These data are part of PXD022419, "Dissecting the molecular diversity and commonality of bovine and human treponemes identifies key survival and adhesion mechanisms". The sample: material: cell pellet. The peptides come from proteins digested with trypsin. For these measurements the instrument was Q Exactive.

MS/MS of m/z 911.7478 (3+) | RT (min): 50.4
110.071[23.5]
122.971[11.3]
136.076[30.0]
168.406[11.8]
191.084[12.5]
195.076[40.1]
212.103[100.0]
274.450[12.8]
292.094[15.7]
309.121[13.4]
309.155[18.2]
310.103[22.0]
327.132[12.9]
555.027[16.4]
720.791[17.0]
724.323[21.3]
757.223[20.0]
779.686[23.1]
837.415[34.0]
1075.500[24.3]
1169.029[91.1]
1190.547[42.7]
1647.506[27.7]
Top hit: NPDAPPNSC(cam)YATAALDTHIEEQYR
Reliability: very likely, 90%
Modifications: carbamidomethylation on C9
Elemental formula: C116H173N33O42S
Theoretical neutral mass: 2732.2137 Da
Explained intensity: 60%
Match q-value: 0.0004
Protein match: Glutamate racemase (murI, A0A0B7GWP5)
Position in protein: 230-253
Neutral mass: 2732.222 Da
Stretches of unproven order: N1-P2, A4-L15, T17-H18, E20-R24
Ions assigned:
212.10: b2
1190.55: y9
195.08: b2-17
837.42: y6
136.08: imm Y
1075.50: y8
110.07: imm H
310.10: b3-17
724.32: y5
309.16: int(PPN)
309.12: b3-18
327.13: b3